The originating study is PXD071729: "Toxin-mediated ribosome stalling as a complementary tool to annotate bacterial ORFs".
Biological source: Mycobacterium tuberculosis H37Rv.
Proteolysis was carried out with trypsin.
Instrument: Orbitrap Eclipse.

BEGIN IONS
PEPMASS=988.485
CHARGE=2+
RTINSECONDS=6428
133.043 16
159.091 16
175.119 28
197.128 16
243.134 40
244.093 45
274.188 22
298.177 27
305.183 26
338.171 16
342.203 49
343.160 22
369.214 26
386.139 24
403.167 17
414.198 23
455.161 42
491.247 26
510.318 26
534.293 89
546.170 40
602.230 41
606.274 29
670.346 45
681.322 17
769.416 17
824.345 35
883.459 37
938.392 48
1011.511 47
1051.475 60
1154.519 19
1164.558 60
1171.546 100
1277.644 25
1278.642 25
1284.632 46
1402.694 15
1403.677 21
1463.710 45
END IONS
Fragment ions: 244.093 b3 | 305.183 y3 | 343.160 GVGE internal | 414.198 b5 | 491.247 y5 | 606.274 y6 | 681.322 b8-H2O | 824.345 y8 | 938.392 y9 | 1051.475 y10 | 1164.558 y11 | 1277.644 y12 | 1278.642 y12 isotope | 1463.710 y14
Hits:
* GADLGVGEILLNSMDADGTK - 99%
Modified residues: none
Elemental formula: C82H138N22O32S
Theoretical neutral mass: 1974.9568 Da
Intensity explained: 35%
Source protein: Imidazole glycerol phosphate synthase subunit HisF (hisF, P9WMM3)
Protein positions: 178-197
Observed mass: 1974.955 Da